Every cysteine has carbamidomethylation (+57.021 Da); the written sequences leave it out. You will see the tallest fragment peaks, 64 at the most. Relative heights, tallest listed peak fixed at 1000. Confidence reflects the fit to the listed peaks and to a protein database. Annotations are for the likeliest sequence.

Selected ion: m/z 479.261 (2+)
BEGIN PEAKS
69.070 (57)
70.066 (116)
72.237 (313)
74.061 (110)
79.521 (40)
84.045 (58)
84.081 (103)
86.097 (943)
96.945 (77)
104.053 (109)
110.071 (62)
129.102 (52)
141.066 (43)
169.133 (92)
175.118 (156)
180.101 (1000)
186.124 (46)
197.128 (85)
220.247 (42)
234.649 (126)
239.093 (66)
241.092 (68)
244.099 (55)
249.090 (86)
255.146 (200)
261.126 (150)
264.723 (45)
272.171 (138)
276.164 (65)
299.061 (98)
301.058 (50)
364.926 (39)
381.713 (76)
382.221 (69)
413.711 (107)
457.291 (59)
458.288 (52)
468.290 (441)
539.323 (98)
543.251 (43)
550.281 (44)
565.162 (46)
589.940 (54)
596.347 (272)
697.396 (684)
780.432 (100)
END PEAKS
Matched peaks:
- y1 +R, 175.12
- y2 +P, 272.17
- y4 +PV, 468.29
- y4++, 234.65
- y5 +A, 539.32
- y6 +G, 596.35
- y7 +T, 697.40
- b2 +IM[Oxidation], 261.13
- y2-NH3, 255.15
- y8-CH4SO, 780.43
- y8-H2O++, 413.71
- b2-CH4SO, 197.13
- int. M[Oxidation]T, 249.09
- imm. P, 70.07
- imm. T, 74.06
- imm. L/I, 86.10
- imm. M, 104.05
Proposed peptides: {"IM[Oxidation]TGAPVPR": 0.99}
Modified residues: oxidation on M2
Molecular formula: C41H72N12O12S
Monoisotopic mass: 956.5113 Da
Intensity explained: 57%
Bond coverage: 6 of 8
Source protein: Molybdopterin molybdenumtransferase (moeA, A0A0K2GGH8)
Protein positions: 106-114

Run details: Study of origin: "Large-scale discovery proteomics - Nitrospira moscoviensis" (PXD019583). Sample source (organism): Nitrospira moscoviensis. Experimental condition: run type: fraction series; strain: M-1; genome: NZ_CP011801.1; material: cells; medium: NOB mineral salts medium with nitrite; setting: membrane bioreactor, steady state; extract: soluble protein fraction, high pH reversed-phase fractionated; fraction: high pH fraction 5. Enzyme: trypsin. Instrument = Q Exactive.